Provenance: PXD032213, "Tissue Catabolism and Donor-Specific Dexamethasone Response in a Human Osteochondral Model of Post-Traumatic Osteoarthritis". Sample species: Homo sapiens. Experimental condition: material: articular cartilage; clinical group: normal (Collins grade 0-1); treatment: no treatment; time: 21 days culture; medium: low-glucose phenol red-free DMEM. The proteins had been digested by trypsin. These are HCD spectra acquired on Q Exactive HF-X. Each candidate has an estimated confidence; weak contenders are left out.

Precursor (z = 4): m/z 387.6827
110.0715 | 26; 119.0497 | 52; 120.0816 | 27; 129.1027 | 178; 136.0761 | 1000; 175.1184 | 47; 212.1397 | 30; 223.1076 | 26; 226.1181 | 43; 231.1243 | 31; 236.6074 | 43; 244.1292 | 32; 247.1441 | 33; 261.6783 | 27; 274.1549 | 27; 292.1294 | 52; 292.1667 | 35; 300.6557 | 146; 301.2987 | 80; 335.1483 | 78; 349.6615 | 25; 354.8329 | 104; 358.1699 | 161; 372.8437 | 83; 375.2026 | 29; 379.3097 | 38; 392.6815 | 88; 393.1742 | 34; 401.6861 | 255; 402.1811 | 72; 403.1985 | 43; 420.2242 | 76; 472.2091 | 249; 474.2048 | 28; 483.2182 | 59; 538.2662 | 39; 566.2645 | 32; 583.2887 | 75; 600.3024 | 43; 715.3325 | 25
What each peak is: 175.1184 y1+ +R, 335.1483 y2+ +C[+57.0215], 472.2091 y3+ +H, 236.6074 y3++, 600.3024 y4+ +K, 300.6557 y4++, 715.3325 y5+ +N[+0.9840], 358.1699 y5++, 401.6861 y6++ +S, 483.2182 y7++ +Y, 292.1667 b2+ +KY, 420.2242 b3+ +Q, 583.2887 b4+ +Y, 392.6815 y6-H2O++, 393.1742 y6-NH3++, 274.1549 b2-H2O+, 403.1985 b3-NH3+, 566.2645 b4-NH3+, 244.1292 internal N[+0.9840]K, 292.1294 internal YQ, 110.0715 immonium H, 136.0761 immonium Y
Call: KYQYYSN[+0.9840]KHC[+57.0215]R (99%)
Modifications: deamidation on N7 and carbamidomethylation on C10 | Theoretical neutral mass: 1546.6987 Da | From protein: Phospholipase A2, membrane associated (PLA2G2A, P14555) | Organism: Homo sapiens | Observed mass: 1546.702 Da